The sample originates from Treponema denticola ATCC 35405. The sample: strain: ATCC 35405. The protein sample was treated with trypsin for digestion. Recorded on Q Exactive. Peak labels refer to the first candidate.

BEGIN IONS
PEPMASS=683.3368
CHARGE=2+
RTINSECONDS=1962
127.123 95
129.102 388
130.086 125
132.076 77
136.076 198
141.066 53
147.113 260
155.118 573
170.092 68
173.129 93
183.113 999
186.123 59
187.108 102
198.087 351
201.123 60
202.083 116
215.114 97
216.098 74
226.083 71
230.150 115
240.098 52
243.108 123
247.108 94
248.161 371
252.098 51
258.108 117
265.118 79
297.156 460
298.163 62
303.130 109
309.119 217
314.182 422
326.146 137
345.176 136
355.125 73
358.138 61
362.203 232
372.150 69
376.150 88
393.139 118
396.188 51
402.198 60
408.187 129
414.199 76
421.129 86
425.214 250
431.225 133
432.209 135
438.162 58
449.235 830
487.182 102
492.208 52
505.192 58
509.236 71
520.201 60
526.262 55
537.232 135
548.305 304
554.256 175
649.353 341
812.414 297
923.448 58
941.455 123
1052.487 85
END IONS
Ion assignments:
147.113: y1
248.161: y2
362.203: y3
449.235: y4
548.305: y5
649.353: y6
812.414: y7
941.455: y8
183.113: b2
297.156: b3
425.214: b4
554.256: b5
129.102: y1-H2O
130.086: y1-NH3
230.150: y2-H2O
345.176: y3-NH3
431.225: y4-H2O
432.209: y4-NH3
923.448: y8-H2O
1052.487: y9-NH3
526.262: y9-H2O++
408.187: b4-NH3
537.232: b5-NH3
155.118: a2
173.129: int TV-CO
187.108: int VS
198.087: int NT-H2O
201.123: int TV
202.083: int SN
215.114: int NQ-CO
216.098: int NT
240.098: int QE-H2O
243.108: int NQ
247.108: int YT-H2O
258.108: int QE
265.118: int YT
303.130: int SNT
372.150: int NQE
402.198: int TVSN
136.076: imm Y
Candidates, best first:
* (+26.02)-VGNQEYTVSNTK (90%)
PTMs: an acetaldehyde adduct on the N-terminus; Error: +1.3 ppm; Share of listed intensity explained: 79%; Bonds covered: 10 of 11; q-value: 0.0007; Source protein: Outer membrane protein beta-barrel domain-containing protein (TDE_2673, Q73JA2); Residues: 203-214; Species: Treponema denticola; Measured neutral mass: 1364.659 Da